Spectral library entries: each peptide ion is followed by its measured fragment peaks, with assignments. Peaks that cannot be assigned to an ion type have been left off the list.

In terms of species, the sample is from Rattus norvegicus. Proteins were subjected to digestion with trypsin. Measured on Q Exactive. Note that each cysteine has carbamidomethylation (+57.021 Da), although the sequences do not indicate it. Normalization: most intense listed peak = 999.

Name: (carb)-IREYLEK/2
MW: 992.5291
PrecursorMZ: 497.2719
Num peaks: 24
84.08 821 immonium K-NH3
86.10 924 immonium L/I
102.06 482 immonium E
129.10 817 a1
130.09 722 y1-NH3
136.07 289 immonium Y
147.11 754 y1
157.10 112 b1
258.14 389 y2-H2O
276.15 177 y2
389.24 69 y3
425.21 68 b3-NH3
442.24 187 b3
488.27 77 p-H2O(2+)
577.31 125 a4
588.28 79 b4-NH3
605.30 553 b4
690.39 304 a5
701.36 86 b5-NH3
718.39 565 b5
819.44 255 y6-H2O
830.41 163 b6-NH3
847.43 501 b6
993.53 999 p
Estimated probability: 0.90

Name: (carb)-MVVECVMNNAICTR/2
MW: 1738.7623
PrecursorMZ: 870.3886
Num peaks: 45
133.04 36 immonium C(cam)
147.06 104 a1
171.15 44 internal VV-CO
175.05 793 b1
199.14 86 internal VV
201.12 26 internal VE-CO
203.12 36 internal VM-CO
229.12 101 internal VE
231.12 49 internal VM
232.11 39 internal CV-CO
246.13 46 a2
260.11 36 internal CV
272.07 44 internal EC-H2O
274.12 999 b2
276.17 104 y2
290.08 36 internal EC
300.13 17 internal NNA
328.19 77 internal VVE
345.20 42 a3
371.14 31 internal VEC-H2O
373.19 559 b3
389.15 108 internal VEC
419.17 41 y3-NH3
431.17 24 internal MNNA
436.20 594 y3
488.22 36 internal VVEC
502.23 210 b4
549.28 220 y4
620.32 170 y5
662.27 54 b5
717.33 26 y6-NH3
734.36 210 y6
761.33 41 b6
831.38 61 y7-NH3
848.40 451 y7
962.42 80 y8-NH3
979.44 885 y8
1061.48 30 y9-NH3
1078.51 410 y9
1191.49 66 b10
1221.50 63 y10-NH3
1238.54 694 y10
1349.58 153 y11-H2O
1367.58 708 y11
1466.65 272 y12
Estimated probability: 0.90